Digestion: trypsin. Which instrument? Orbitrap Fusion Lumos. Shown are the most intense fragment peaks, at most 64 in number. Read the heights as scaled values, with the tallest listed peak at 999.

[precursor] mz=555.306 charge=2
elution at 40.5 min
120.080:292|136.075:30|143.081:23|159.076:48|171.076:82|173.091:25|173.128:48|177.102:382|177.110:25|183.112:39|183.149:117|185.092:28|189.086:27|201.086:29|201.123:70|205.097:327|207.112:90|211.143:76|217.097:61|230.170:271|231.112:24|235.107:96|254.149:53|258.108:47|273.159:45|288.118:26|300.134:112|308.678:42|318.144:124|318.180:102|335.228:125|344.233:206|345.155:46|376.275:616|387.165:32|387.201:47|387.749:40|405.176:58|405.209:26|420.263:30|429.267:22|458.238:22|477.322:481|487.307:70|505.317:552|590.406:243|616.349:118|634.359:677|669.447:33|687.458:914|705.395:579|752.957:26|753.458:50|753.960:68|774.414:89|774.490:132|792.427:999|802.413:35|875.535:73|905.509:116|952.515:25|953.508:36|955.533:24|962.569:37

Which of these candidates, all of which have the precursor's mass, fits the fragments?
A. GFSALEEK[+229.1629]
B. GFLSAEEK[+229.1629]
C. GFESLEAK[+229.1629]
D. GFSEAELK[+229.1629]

It's B: GFLSAEEK[+229.1629].

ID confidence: 0.99
Annotation:
ion	m/z
y1	376.275
y2	505.317
y3	634.359
y4	705.395
y5	792.427
y6	905.509
b2	205.097
b3	318.180
b4	405.209
y2-H2O	487.307
y3-H2O	616.349
y5-H2O	774.414
b4-H2O	387.201
b5-H2O	458.238
a2	177.102
int(SA)	159.076
int(AE-CO)	173.091
int(LS-CO)	173.128
int(LS-H2O)	183.112
int(AE)	201.086
int(LS)	201.123
int(SAE)	288.118
imm(F)	120.080
intact tag	230.170